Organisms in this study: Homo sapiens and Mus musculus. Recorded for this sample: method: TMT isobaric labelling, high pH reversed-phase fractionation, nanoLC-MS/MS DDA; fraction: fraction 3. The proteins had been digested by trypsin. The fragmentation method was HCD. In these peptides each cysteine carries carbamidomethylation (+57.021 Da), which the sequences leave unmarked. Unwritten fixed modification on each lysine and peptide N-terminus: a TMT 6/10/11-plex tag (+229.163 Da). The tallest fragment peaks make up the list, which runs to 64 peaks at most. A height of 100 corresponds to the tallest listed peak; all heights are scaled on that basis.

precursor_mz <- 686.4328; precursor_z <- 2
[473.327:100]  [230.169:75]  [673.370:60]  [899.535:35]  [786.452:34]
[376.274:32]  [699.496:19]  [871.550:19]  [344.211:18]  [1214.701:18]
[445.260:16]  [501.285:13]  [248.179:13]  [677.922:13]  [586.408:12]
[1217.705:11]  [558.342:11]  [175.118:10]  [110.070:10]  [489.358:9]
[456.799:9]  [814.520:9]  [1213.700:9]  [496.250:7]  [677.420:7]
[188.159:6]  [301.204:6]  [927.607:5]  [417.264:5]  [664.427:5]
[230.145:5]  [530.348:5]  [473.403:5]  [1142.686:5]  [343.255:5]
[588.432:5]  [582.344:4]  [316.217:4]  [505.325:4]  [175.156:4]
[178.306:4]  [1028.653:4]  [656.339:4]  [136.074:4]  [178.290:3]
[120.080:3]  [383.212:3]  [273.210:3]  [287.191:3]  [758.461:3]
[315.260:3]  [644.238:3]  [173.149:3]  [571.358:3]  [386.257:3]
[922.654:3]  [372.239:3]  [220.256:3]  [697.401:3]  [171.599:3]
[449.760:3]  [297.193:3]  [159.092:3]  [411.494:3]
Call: NTIDLLPK, 99%
Mods: only the fixed ones; Monoisotopic mass: 1370.8539 Da; Matched intensity: 66%; Backbone bonds with an ion: 7 of 7; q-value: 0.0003; Protein: ATP-dependent RNA helicase DDX55 (Ddx55, Q6ZPL9); Position in protein: 399-406; Protein's organism: Mus musculus; Observed mass: 1370.851 Da; Order not fixed by the main ion series: none
Peak labels: tag ion = 230.17, a_1 = 316.22, b_1 = 344.21, y_1 = 376.27, a_2 = 417.26, b_2 = 445.26, y_2 = 473.33, a_3 = 530.35, b_3 = 558.34, y_3 = 586.41, b_4-NH3 = 656.34, b_4 = 673.37, parent-H2O 2+ = 677.42, parent-NH3 2+ = 677.92, y_4 = 699.50, a_5 = 758.46, b_5 = 786.45, y_5 = 814.52, b_6 = 899.54, y_6 = 927.61, y_7 = 1028.65